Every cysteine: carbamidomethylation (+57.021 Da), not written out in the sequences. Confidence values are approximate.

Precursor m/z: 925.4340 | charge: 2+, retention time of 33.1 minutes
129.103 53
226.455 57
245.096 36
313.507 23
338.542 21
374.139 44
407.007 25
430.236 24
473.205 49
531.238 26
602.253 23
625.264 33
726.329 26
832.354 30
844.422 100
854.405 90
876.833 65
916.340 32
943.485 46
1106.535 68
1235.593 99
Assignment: AAPM[Oxidation]EVEYVGEVETGPR
Assignment confidence: 90%
Matched intensity: 60%
Observed mass: 1848.853 Da
Order not fixed by the main ion series: P3-V6, G10-E13, T14-R17
Peak annotations: {"430.24": "y4", "844.42": "y8", "943.49": "y9", "1106.54": "y10", "1235.59": "y11", "854.41": "y15²⁺", "245.10": "int PM[Oxidation]", "374.14": "int PM[Oxidation]E", "473.21": "int PM[Oxidation]EV", "602.25": "int PM[Oxidation]EVE"}

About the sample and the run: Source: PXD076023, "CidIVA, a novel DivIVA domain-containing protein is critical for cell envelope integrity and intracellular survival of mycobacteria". Sample details: organism: Mycobacterium smegmatis; material: cell lysate immunoprecipitate; treatment: anti-FLAG pull-down; time: 12 h growth. Protease used: trypsin. For these measurements the instrument was orbitrap and fragmentation was done by HCD.